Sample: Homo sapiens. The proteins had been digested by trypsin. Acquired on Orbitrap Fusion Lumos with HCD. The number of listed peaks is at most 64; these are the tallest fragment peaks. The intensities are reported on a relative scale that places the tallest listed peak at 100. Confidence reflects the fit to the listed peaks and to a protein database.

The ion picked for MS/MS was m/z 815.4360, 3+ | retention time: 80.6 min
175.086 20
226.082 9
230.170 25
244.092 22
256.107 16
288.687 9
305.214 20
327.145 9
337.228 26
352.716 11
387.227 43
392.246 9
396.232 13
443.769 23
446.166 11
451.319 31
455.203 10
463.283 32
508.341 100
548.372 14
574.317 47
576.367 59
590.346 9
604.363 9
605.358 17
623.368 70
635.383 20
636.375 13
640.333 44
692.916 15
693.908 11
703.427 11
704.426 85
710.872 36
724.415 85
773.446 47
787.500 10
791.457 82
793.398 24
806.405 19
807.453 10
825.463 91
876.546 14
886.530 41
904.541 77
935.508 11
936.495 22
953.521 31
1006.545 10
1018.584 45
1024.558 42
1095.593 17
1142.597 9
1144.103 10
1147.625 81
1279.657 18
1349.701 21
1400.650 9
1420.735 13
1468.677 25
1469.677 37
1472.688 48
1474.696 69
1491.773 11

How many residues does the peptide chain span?
The peptide has 17 residues.

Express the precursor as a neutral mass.
2443.286 Da. Working: subtract the proton mass 1.00728 from the m/z, then multiply by 3.

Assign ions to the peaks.
y1 = 451.319; y2 = 508.341; y3 = 623.368; y4 = 724.415; y5 = 825.463; y6 = 953.521; y7 = 1024.558; y8 = 1095.593; b1 = 392.246; b2 = 463.283; b3 = 576.367; b4 = 704.426; b5 = 791.457; b6 = 904.541; b7 = 1018.584; b8 = 1147.625; b9 = 1349.701; b10 = 1420.735; b11 = 1491.773; y3-H2O = 605.358; y5-H2O = 807.453; y6-H2O = 935.508; y6-NH3 = 936.495; y7-H2O = 1006.545; y9-H2O = 1279.657; y9-H2O++ = 640.333; b5-H2O = 773.446; b6-H2O = 886.530; a3 = 548.372; a6 = 876.546; int(NE-H2O) = 226.082; int(NE) = 244.092; int(NEW[+15.9949]) = 446.166; cleaved tag = 305.214

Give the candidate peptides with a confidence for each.
[+304.2071]-SALQSINEW[+15.9949]AAQTTDGK[+304.2071]
Certainty: very likely, 90%

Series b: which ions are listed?
b1, b2, b3, b4, b5, b6, b7, b8, b9, b10 and b11.